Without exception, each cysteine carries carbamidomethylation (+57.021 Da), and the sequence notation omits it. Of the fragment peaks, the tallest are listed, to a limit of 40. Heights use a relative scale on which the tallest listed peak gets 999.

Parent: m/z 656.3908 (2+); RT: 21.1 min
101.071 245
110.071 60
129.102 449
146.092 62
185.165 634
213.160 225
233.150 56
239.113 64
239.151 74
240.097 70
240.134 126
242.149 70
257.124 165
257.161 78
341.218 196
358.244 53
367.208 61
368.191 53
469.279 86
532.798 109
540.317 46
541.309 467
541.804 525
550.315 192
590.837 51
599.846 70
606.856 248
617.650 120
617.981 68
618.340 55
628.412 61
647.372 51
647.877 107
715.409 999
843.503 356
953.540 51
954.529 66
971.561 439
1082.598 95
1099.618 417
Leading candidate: VIQQKPRQTTL
How sure: very high, 99%
Cleavage: one end was not made by the enzyme
Stretches of unproven order: P6-T9
Peak assignments: imm Q (101.07); a2 (185.17); b2 (213.16); y2 (233.15); internal IQ (242.15); internal QQ (257.12); internal QK (257.16); b3 (341.22); b4 (469.28); b9(2+) (540.32); y9-18(2+) (541.31); y9-17(2+) (541.80); y9(2+) (550.32); b10(2+) (590.84); y10(2+) (606.86); p-17(2+) (647.88); y6 (715.41); y7 (843.50); y8-17 (954.53); y8 (971.56); y9-17 (1082.60); y9 (1099.62)

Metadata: The sample was prepared from Homo sapiens. Sample details: material: prefrontal cortex, sarkosyl-insoluble filament extract; clinical group: FTLD-TDP type C; extract: sarkosyl-insoluble, chymotrypsin digest; fraction: 3. The protein sample was treated with chymotrypsin for digestion. Acquisition details: instrument Q Exactive Plus, fragmentation HCD.